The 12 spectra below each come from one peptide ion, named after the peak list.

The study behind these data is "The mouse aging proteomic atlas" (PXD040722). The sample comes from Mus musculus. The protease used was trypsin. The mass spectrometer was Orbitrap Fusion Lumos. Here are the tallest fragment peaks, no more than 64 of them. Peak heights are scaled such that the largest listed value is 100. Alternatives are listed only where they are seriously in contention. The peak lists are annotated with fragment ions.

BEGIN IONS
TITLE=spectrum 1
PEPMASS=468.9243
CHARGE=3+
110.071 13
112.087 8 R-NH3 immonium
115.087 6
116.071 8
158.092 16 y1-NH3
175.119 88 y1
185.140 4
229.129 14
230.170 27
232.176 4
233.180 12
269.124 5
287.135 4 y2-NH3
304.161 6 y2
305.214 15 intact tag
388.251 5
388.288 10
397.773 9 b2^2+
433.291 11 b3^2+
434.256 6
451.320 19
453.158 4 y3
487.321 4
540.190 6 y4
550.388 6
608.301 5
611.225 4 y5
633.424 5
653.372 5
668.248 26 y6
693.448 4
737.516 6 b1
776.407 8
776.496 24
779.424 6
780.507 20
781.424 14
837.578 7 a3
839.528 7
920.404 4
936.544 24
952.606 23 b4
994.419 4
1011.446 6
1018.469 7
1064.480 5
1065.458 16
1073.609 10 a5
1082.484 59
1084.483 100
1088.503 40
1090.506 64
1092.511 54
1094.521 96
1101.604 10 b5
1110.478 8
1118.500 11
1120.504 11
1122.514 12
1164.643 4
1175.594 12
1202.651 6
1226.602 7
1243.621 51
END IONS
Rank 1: [+304.2071]-K[+304.2071]GASC[+45.9877]ER
Assignment confidence: 90%

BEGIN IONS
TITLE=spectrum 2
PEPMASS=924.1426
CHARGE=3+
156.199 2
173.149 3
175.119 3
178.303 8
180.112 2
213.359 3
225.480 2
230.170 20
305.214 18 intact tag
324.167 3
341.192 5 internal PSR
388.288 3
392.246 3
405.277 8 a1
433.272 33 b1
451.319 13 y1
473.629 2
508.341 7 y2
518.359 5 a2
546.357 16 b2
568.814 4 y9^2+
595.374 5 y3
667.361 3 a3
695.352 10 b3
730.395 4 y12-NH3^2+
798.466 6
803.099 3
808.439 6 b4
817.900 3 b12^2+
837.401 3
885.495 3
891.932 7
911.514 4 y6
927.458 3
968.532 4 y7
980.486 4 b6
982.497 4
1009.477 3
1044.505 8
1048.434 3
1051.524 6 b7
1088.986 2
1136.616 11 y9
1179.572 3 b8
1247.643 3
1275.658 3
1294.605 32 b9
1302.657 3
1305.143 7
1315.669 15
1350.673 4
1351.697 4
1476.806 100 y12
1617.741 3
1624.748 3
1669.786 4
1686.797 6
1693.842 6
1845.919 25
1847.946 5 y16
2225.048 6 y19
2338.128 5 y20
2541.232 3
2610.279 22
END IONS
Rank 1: [+304.2071]-QIC[+45.9877]LDGAQDPSRPAGSQTSGK[+304.2071]
Assignment confidence: 90%

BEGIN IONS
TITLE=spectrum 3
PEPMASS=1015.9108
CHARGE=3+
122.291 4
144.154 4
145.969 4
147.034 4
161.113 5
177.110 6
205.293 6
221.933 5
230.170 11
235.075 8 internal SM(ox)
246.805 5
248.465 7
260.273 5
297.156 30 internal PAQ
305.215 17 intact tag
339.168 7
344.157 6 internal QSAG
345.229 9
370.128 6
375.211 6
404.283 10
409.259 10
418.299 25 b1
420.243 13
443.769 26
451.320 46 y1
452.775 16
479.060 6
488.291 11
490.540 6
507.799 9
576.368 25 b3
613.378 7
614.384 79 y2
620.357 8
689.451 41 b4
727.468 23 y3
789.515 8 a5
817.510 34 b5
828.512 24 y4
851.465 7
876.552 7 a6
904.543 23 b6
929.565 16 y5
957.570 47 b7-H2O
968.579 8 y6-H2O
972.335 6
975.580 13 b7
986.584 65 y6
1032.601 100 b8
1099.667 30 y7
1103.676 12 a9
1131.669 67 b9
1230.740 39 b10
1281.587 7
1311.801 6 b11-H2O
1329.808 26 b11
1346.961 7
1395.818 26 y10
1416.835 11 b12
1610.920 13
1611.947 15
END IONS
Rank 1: (tmtpro)-ISALQSAGVVVSM(ox)SPAQLGTTIYK(tmtpro)
Assignment confidence: 99%

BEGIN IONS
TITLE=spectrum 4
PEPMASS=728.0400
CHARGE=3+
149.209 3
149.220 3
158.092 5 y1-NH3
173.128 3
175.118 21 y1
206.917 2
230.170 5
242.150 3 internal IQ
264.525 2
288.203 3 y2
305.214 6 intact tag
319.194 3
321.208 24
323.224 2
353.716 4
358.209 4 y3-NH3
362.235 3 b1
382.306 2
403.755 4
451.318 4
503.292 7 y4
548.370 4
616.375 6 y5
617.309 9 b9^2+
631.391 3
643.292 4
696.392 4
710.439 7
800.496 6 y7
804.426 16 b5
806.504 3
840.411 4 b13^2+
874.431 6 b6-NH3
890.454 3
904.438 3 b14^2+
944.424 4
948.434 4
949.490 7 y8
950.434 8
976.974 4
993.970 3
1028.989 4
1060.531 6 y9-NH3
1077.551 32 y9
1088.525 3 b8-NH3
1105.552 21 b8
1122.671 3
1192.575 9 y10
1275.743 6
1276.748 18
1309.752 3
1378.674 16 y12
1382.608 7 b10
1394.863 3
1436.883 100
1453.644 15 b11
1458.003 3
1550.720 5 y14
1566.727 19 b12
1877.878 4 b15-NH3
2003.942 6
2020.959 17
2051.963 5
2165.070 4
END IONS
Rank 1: [+304.2071]-GNRGDSVDQC[+45.9877]ALIQSIR
Assignment confidence: 90%

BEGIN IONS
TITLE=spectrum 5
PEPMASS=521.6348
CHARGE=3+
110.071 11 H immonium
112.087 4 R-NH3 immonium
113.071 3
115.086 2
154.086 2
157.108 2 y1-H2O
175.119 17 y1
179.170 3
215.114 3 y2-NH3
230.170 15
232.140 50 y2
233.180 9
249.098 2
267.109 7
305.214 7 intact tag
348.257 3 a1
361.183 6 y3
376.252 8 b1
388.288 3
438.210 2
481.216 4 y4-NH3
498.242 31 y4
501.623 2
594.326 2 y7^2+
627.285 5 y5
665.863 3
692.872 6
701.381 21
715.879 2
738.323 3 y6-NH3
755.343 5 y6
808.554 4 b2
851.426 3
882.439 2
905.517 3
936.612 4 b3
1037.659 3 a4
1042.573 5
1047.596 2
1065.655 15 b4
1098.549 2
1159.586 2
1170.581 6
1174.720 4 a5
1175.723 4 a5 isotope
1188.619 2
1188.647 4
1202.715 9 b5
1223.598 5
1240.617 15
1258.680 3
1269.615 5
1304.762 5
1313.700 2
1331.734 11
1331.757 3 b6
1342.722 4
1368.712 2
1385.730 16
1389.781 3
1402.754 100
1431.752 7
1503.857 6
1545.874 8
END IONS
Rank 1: (tmtpro)-AK(tmtpro)QEHEGR
Assignment confidence: 99%

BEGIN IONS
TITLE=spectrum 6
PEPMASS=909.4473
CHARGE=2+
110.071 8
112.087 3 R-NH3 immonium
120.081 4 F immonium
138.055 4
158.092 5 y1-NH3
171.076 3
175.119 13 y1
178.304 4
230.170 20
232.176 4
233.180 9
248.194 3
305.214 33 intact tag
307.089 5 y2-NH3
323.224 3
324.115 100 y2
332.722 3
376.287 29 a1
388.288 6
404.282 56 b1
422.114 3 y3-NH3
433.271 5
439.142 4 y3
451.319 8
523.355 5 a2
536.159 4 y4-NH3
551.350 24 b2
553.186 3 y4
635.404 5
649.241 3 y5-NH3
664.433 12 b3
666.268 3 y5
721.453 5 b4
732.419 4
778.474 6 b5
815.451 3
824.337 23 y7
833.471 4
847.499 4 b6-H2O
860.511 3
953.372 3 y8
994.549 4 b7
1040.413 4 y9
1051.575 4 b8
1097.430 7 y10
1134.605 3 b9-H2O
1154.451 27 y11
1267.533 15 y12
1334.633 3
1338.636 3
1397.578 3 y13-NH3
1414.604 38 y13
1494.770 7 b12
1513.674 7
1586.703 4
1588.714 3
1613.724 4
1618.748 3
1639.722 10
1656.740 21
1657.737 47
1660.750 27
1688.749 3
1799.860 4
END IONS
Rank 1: [+304.2071]-VFLGGSEGTLNDC[+45.9877]R
Assignment confidence: 90%

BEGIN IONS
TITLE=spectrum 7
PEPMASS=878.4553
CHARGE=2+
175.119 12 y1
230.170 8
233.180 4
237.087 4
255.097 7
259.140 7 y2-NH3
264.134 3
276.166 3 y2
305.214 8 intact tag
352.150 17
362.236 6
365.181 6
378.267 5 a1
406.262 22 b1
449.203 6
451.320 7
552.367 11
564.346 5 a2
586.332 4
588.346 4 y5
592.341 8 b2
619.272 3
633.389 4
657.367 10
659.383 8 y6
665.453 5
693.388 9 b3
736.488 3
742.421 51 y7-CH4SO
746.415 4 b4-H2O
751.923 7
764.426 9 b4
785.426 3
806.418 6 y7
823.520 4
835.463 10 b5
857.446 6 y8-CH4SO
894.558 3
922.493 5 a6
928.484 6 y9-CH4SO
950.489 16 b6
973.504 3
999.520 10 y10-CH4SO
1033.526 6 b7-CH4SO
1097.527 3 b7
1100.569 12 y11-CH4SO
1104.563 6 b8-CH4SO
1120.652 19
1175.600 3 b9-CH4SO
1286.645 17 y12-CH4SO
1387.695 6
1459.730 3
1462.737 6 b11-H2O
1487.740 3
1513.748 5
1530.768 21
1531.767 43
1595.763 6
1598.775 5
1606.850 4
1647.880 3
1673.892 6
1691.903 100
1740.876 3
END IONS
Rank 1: (tmtpro)-TWTAADM(ox)AAQITR
Assignment confidence: 99%

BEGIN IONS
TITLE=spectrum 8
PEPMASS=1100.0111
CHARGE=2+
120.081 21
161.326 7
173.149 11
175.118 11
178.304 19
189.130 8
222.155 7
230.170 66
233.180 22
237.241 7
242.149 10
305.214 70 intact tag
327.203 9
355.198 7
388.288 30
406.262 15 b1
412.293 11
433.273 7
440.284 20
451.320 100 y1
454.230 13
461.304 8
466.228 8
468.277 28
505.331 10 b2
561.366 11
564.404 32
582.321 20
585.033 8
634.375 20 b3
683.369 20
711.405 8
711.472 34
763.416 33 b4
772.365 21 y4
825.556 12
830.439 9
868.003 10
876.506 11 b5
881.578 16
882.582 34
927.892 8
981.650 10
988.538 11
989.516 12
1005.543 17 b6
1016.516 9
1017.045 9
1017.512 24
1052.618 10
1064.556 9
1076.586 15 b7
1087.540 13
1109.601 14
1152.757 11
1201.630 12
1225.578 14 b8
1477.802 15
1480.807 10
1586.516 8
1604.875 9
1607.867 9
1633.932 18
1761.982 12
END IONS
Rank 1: [+304.2071]-TVEEIEAC[+45.9877]MAGC[+45.9877]DK[+304.2071]
Assignment confidence: 90%

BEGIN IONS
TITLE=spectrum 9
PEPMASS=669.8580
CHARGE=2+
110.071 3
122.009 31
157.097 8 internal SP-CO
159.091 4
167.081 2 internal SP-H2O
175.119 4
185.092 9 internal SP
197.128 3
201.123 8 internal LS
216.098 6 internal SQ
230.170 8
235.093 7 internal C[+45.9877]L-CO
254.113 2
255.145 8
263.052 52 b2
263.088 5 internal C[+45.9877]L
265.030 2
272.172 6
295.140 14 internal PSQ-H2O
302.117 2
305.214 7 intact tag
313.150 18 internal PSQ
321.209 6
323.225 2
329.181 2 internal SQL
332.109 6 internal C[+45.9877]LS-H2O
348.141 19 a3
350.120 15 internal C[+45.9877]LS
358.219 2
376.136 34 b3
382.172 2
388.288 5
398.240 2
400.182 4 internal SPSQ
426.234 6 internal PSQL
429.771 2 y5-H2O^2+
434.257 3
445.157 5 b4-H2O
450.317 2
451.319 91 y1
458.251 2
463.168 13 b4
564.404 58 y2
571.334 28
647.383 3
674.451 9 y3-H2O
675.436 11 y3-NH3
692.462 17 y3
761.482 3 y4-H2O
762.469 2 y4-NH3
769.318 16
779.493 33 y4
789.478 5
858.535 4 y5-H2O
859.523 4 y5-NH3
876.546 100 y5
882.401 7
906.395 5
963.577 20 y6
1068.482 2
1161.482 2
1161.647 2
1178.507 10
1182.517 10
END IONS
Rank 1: [+42.0106]-AC[+45.9877]LSPSQLK[+304.2071]
Assignment confidence: 90%

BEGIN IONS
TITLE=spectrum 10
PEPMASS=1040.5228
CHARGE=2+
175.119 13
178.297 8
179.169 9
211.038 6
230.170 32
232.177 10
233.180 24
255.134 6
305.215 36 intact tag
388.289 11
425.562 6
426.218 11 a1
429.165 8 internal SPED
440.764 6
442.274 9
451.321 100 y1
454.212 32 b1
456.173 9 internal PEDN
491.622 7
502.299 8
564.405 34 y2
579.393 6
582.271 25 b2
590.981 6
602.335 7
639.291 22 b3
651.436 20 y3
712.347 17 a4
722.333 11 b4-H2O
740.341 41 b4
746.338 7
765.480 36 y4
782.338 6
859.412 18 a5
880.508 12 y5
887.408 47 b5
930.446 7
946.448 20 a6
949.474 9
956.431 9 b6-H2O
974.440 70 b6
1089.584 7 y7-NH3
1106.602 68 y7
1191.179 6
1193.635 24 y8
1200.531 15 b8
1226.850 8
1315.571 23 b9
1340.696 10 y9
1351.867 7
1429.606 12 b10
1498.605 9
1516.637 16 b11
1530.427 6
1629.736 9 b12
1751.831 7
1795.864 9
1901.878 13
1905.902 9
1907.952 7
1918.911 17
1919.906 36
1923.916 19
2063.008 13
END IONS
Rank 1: [+304.2071]-C[+45.9877]QGTFSPEDNSIK[+304.2071]
Assignment confidence: 90%

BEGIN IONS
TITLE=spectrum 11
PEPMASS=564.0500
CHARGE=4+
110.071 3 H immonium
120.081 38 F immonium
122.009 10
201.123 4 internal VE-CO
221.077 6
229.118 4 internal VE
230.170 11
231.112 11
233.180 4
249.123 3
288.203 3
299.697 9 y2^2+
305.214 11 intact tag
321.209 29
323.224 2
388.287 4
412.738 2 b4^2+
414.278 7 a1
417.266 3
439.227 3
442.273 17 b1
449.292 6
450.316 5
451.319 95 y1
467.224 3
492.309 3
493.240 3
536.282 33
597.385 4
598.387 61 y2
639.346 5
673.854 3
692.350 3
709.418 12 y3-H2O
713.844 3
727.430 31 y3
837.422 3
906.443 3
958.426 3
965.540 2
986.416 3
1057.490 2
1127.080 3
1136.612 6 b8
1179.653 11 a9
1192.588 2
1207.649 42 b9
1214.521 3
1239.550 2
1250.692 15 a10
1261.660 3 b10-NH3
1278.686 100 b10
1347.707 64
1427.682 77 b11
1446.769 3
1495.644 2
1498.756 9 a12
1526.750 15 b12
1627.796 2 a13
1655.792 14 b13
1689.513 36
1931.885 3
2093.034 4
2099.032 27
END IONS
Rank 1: [+304.2071]-HPERPGASAAC[+45.9877]VEFK[+304.2071]
Assignment confidence: 90%

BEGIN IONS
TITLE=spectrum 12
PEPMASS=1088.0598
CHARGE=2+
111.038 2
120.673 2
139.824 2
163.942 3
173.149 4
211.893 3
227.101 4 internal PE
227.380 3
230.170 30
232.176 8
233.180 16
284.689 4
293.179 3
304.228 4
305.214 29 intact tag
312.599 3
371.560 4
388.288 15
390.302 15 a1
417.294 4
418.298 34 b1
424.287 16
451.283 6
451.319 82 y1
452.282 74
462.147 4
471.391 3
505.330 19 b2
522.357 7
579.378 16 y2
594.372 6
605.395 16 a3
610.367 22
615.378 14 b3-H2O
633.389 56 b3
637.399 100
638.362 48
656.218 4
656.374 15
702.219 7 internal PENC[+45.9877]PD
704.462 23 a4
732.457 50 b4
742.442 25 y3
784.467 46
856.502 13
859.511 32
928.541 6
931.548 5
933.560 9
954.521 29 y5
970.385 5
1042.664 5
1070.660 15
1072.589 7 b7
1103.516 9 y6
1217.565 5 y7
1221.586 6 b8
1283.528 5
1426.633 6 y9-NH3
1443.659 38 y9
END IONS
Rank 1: [+304.2071]-LSQVPENC[+45.9877]PDYQK[+304.2071]
Assignment confidence: 90%